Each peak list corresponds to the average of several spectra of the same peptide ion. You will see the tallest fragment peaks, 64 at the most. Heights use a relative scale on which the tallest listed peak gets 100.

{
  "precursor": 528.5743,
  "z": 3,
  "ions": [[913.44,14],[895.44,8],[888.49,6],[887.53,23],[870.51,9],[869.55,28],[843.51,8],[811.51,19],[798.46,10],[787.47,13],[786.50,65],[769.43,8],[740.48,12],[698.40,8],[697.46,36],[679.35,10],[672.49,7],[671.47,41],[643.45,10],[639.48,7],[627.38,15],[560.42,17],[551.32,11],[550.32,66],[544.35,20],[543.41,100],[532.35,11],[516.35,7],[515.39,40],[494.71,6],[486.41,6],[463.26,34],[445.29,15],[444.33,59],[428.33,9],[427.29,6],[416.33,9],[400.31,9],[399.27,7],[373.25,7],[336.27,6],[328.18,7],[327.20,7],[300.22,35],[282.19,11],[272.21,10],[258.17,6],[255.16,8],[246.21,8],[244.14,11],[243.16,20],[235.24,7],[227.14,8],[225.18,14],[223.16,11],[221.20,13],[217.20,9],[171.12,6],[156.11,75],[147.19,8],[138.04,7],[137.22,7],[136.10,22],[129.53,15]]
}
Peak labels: 136.10 imm. Y, 156.11 y_1, 225.18 y_2-H2O, 243.16 y_2, 255.16 b_2-NH3, 272.21 b_2, 282.19 y_3-H2O, 300.22 y_3, 336.27 b_6^2, 373.25 b_3, 416.33 a_4, 427.29 b_4-NH3, 444.33 b_4 or b_8^2, 463.26 y_4, 515.39 a_5, 532.35 y_5-H2O, 543.41 b_5, 544.35 b_5 isotope, 550.32 y_5, 551.32 y_5 isotope, 671.47 b_6 or b_12^2, 679.35 y_6-H2O, 697.46 y_6, 698.40 y_6 isotope, 786.50 b_7, 787.47 b_7 isotope, 798.46 y_7, 869.55 b_8-H2O, 870.51 b_8-H2O isotope, 887.53 b_8, 888.49 b_8 isotope, 895.44 y_8-H2O, 913.44 y_8
Leading candidate: DRTAVQDTFSYGSH [0.99]
Mods: none
Calculated mass: 1582.7012 Da
Intensity explained: 74%
Residues the ladder does not order: D1-R2, A4-V5

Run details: Organism of origin: Zea mays. The spectra were recorded with HCD fragmentation. MS2 resolution: low (0.5 m/z tolerance).